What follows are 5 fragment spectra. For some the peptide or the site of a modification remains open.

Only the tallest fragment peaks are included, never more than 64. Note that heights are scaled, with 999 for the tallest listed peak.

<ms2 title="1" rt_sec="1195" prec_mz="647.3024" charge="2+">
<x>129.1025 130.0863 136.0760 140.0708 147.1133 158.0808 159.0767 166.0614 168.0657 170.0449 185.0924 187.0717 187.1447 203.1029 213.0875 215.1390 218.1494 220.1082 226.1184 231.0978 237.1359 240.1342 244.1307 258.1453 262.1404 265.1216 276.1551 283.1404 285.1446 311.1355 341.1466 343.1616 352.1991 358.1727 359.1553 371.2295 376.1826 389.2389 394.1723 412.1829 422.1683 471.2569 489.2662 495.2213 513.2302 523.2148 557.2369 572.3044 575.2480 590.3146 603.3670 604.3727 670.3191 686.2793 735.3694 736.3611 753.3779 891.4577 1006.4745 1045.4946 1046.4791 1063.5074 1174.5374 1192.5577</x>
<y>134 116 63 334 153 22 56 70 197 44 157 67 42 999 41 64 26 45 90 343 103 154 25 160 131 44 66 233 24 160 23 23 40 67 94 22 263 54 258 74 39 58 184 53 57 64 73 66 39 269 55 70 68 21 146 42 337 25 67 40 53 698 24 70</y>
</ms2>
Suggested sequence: not identified

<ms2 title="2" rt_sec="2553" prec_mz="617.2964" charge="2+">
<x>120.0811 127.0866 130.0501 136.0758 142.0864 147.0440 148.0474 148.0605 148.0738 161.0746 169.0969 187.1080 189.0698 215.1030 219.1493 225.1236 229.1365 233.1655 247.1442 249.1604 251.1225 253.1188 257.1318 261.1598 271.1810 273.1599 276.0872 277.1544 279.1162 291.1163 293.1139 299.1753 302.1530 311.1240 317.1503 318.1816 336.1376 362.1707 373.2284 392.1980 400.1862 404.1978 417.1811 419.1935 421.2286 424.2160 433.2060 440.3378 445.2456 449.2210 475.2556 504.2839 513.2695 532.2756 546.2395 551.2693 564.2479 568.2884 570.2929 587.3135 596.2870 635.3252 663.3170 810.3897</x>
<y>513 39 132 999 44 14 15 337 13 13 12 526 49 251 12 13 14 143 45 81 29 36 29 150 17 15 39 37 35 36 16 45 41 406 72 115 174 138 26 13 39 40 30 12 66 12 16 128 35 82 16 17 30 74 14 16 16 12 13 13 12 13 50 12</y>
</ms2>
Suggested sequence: DVFLGMFLYE (99%)
Mass error: -0.4 ppm
Backbone bonds with an ion: 8 of 9
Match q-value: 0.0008
Peak labels: 120.0811 is Imm-F; 130.0501 is y1-H2O; 136.0758 is Imm-Y; 148.0605 is y1; 161.0746 is int(GM-CO); 187.1080 is a2; 189.0698 is int(GM); 215.1030 is b2; 219.1493 is int(VF-CO); 233.1655 is int(FL-CO); 247.1442 is int(VF); 249.1604 is int(LY-CO); 251.1225 is int(MF-CO); 261.1598 is int(FL); 277.1544 is int(LY); 279.1162 is int(MF); 293.1139 is y2-H2O; 302.1530 is int(LGM); 311.1240 is y2; 318.1816 is int(FLG); 336.1376 is int(GMF); 362.1707 is b3; 392.1980 is int(MFL); 449.2210 is int(FLGM); 475.2556 is b4; 504.2839 is a5; 532.2756 is b5; 635.3252 is a6; 663.3170 is b6; 810.3897 is b7

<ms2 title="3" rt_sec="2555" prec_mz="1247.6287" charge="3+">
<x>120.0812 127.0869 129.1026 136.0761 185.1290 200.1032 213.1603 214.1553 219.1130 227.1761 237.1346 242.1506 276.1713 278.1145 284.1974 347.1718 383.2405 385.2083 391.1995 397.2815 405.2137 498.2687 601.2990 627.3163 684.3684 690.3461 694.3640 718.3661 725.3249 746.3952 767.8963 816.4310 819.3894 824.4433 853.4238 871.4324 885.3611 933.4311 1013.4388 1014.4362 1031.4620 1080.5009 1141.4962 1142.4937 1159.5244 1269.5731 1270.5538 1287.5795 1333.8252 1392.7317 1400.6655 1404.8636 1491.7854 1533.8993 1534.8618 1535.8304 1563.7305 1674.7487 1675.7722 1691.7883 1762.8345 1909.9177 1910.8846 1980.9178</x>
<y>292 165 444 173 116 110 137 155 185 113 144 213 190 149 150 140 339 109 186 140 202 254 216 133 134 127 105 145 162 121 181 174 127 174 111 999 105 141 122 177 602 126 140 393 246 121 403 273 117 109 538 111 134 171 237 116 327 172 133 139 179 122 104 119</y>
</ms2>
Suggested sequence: FKDLGEENFK[Carbamyl]ALVLIAFAQYLQQC[Carbamidomethyl]PFEDHVK (55%) or anything else (45%)
Peak labels: 120.0812 is Imm-F; 129.1026 is y1-H2O; 136.0761 is Imm-Y; 185.1290 is int(AL); 200.1032 is int(AQ); 213.1603 is int(LV); 214.1553 is int(LQ-CO); 219.1130 is int(AF); 227.1761 is int(LI); 237.1346 is int(HV); 242.1506 is int(LQ); 276.1713 is b2; 284.1974 is int(ALV); 347.1718 is int(FAQ); 383.2405 is y3; 391.1995 is b3; 397.2815 is int(ALVL); 405.2137 is int(QYL); 498.2687 is y4; 627.3163 is y5; 690.3461 is b6; 718.3661 is b12²⁺; 725.3249 is int(PFEDHV); 767.8963 is b13²⁺; 819.3894 is b7; 824.4433 is b14²⁺; 853.4238 is y7-H2O; 871.4324 is y7; 933.4311 is b8; 1014.4362 is y8-NH3; 1031.4620 is y8; 1080.5009 is b9; 1142.4937 is y9-NH3; 1159.5244 is y9; 1269.5731 is y10-H2O; 1270.5538 is y10-NH3; 1287.5795 is y10; 1400.6655 is y11; 1563.7305 is y12; 1674.7487 is y13-NH3; 1691.7883 is y13; 1762.8345 is y14; 1980.9178 is y16

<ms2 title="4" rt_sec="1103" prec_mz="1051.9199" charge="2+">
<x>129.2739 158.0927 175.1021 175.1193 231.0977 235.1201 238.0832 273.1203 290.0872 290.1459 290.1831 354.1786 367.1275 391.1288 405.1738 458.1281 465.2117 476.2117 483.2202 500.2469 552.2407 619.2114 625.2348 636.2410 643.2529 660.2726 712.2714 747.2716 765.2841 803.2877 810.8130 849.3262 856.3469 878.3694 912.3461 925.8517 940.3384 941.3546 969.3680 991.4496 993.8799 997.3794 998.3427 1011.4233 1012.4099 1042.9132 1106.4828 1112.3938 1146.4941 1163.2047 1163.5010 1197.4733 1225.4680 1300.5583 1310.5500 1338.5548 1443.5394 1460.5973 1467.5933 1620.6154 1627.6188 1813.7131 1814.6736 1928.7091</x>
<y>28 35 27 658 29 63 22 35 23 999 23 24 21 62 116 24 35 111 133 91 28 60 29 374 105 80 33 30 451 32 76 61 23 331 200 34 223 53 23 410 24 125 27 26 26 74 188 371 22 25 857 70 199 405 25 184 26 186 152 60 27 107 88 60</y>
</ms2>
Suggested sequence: VH[Oxidation]TEC[Carbamidomethyl]C[Carbamidomethyl]HGDLLEC[Carbamidomethyl]ADDR (75%) or anything else (25%)
Peak labels: 158.0927 is y1-NH3; 175.1193 is y1; 231.0977 is int(TE); 235.1201 is b2-H2O; 273.1203 is y2-NH3; 290.1459 is y2; 354.1786 is b3; 391.1288 is int(TEC[Carbamidomethyl]); 405.1738 is y3; 458.1281 is int(C[Carbamidomethyl]C[Carbamidomethyl]H); 465.2117 is b4-H2O; 476.2117 is y4; 483.2202 is b4; 619.2114 is y5-NH3; 625.2348 is b5-H2O; 636.2410 is y5; 643.2529 is b5; 747.2716 is y6-H2O; 765.2841 is y6; 803.2877 is b6; 810.8130 is y13²⁺; 878.3694 is y7; 912.3461 is a7; 925.8517 is y15²⁺; 940.3384 is b7; 969.3680 is a8; 991.4496 is y8; 993.8799 is y16-NH3²⁺; 997.3794 is b8; 1042.9132 is p-H2O²⁺; 1106.4828 is y9; 1112.3938 is b9; 1146.4941 is y10-NH3; 1163.5010 is y10; 1197.4733 is a10; 1225.4680 is b10; 1300.5583 is y11; 1338.5548 is b11; 1443.5394 is y12-NH3; 1460.5973 is y12; 1467.5933 is b12; 1620.6154 is y13; 1627.6188 is b13; 1813.7131 is b15; 1928.7091 is b16

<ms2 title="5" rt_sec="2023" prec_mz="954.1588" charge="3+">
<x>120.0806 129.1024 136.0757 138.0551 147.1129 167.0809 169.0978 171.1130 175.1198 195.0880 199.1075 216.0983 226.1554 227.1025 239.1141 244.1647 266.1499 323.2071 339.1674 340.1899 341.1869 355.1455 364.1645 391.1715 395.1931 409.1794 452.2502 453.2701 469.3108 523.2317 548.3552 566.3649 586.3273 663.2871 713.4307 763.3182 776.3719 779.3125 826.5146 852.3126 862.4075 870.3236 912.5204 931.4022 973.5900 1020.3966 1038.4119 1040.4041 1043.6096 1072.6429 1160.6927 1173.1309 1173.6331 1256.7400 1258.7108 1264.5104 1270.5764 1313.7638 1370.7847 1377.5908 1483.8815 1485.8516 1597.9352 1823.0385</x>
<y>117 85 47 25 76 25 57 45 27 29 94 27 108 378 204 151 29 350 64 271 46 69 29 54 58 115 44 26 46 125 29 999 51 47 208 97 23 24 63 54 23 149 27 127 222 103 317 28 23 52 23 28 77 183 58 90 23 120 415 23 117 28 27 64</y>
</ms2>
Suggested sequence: THTC[Carbamidomethyl]P[Oxidation]PC[Carbamidomethyl]PAPELLGGPSVFLFPPKPK (35%) or THTC[Carbamidomethyl]PP[Oxidation]C[Carbamidomethyl]PAPELLGGPSVFLFPPKPK (35%) or anything else (30%)
Peak labels for the leading candidate: 120.0806 is Imm-F; 129.1024 is y1-H2O; 147.1129 is y1; 169.0978 is int(PA); 171.1130 is int(LG); 199.1075 is int(PE-CO); 226.1554 is y2-H2O; 227.1025 is int(PE); 239.1141 is b2; 244.1647 is y2; 266.1499 is int(PAP); 323.2071 is int(PPK); 355.1455 is int(PC[Carbamidomethyl]P); 395.1931 is int(PAPE); 453.2701 is int(PELL); 469.3108 is y4; 523.2317 is int(PC[Carbamidomethyl]PAP); 566.3649 is y5; 713.4307 is y6; 826.5146 is y7; 852.3126 is b7-H2O; 870.3236 is b7; 973.5900 is y8; 1020.3966 is b9-H2O; 1038.4119 is b9; 1072.6429 is y9; 1256.7400 is y11; 1264.5104 is b11; 1313.7638 is y12; 1370.7847 is y13; 1377.5908 is b12; 1483.8815 is y14; 1823.0385 is y17

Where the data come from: Material from Homo sapiens was analysed. Serum proteomes were profiled longitudinally in mother-infant dyads with HLA-conferred type 1 diabetes susceptibility, where infants were weaned to extensively hydrolyzed or regular infant formula. Maternal samples were taken in pregnancy, at delivery and postpartum, and infant samples from cord blood onward, to study feeding effects, dyad correlations and perinatal and age-related changes. Proteins were cut into peptides with trypsin. MS instrument: Q Exactive HF | fragmentation: HCD.